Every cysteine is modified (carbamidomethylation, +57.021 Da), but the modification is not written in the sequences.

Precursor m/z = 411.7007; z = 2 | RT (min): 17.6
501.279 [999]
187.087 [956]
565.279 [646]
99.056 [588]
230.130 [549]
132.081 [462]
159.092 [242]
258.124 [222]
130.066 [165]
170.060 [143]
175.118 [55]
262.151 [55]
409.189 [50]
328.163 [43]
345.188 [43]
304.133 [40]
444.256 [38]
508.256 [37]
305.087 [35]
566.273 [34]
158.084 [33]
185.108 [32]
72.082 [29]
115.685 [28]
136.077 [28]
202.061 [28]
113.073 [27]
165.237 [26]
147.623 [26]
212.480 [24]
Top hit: AWGVM[Oxidation]SR 99%
Molecular formula: C35H55N11O10S; Calculated mass: 821.3854 Da; Share of listed intensity explained: 53%; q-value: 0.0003; From protein: Guanine nucleotide-binding protein subunit beta-like protein (SMACR_07639, A0A8S9A073); Protein's organism: Sordaria macrospora; Order not fixed by the main ion series: A1-W2
Peak identities: 501.28 [y5-CH4SO], 565.28 [y5], 230.13 [a2], 159.09 [immonium W], 258.12 [b2], 175.12 [y1], 262.15 [y2], 409.19 [y3], 345.19 [y3-CH4SO], 304.13 [GVM[Oxidation] internal], 444.26 [y4-CH4SO], 508.26 [y4], 72.08 [immonium V]

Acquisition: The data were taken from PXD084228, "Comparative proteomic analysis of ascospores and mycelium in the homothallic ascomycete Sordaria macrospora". Source organism: Sordaria macrospora. Sample details: genotype: wild type; medium: SWG medium. Digestion: trypsin. The instrument in this experiment was Q Exactive HF; ions were fragmented by HCD.